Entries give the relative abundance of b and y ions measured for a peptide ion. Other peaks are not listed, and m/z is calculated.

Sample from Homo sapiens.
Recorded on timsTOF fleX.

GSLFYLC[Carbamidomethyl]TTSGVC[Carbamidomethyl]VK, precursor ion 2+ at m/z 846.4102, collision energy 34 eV
    405.213; 0.64 = b_4
    406.212; 0.86 = y_3
    562.302; 0.30 = y_5
    568.277; 0.58 = b_5
    649.334; 0.79 = y_6
    681.361; 1.00 = b_6
    750.381; 0.75 = y_7
    851.429; 0.58 = y_8
    942.439; 0.39 = b_8
    1011.460; 0.92 = y_9
    1124.544; 0.09 = y_10
    1130.519; 0.28 = b_10
    1286.609; 0.45 = b_12
    1287.607; 0.21 = y_11

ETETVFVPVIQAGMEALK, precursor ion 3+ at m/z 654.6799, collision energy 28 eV
    331.234; 0.60 = y_3
    460.277; 0.30 = y_4
    480.763; 0.53 = y_9 2+
    560.256; 0.76 = b_5
    578.823; 1.00 = y_11 2+
    648.339; 0.35 = y_6
    707.325; 0.64 = b_6
    719.376; 0.35 = y_7
    847.434; 0.05 = y_8
    903.446; 0.14 = b_8
    960.518; 0.29 = y_9
    1002.514; 0.50 = b_9
    1156.639; 0.35 = y_11

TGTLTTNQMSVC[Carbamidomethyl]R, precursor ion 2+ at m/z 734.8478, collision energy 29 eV
    260.124; 0.70 = b_3
    335.150; 0.14 = y_2
    373.208; 0.21 = b_4
    434.218; 0.46 = y_3
    474.256; 0.54 = b_5
    521.250; 0.38 = y_4
    575.304; 0.23 = b_6
    652.291; 0.85 = y_5
    689.346; 0.21 = b_7
    780.349; 0.45 = y_6
    817.405; 0.47 = b_8
    894.392; 0.66 = y_7
    948.445; 0.37 = b_9
    995.440; 0.87 = y_8
    1035.478; 0.23 = b_10
    1096.487; 1.00 = y_9
    1134.546; 0.18 = b_11
    1209.571; 0.26 = y_10
    1294.577; 0.15 = b_12

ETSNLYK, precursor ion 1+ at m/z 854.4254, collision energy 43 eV
    310.176; 1.00 = y_2
    423.260; 0.67 = y_3
    432.173; 0.93 = b_4
    537.303; 0.48 = y_4
    545.257; 0.65 = b_5
    624.335; 0.92 = y_5
    708.320; 0.66 = b_6
    725.383; 0.63 = y_6

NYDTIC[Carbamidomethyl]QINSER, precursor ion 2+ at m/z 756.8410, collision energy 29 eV
    391.194; 0.63 = y_3
    393.140; 0.79 = b_3
    494.188; 0.89 = b_4
    505.237; 0.45 = y_4
    607.272; 0.69 = b_5
    618.321; 0.45 = y_5
    746.379; 0.83 = y_6
    767.303; 1.00 = b_6
    895.361; 0.87 = b_7
    906.410; 0.94 = y_7
    1008.445; 0.98 = b_8
    1019.494; 0.56 = y_8
    1120.542; 0.49 = y_9
    1235.568; 0.63 = y_10

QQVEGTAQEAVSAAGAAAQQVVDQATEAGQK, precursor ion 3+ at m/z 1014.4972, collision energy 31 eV
    332.193; 0.41 = y_3
    403.230; 0.91 = y_4
    485.235; 0.76 = b_4
    532.273; 0.67 = y_5
    633.320; 0.57 = y_6
    704.357; 0.69 = y_7
    714.342; 1.00 = b_7
    947.443; 0.55 = y_9
    950.972; 0.50 = y_20 2+
    1042.480; 0.60 = b_10
    1046.511; 0.52 = y_10
    1141.548; 0.24 = b_11
    1145.580; 0.50 = y_11
    1200.094; 0.44 = y_25 2+
    1273.638; 0.17 = y_12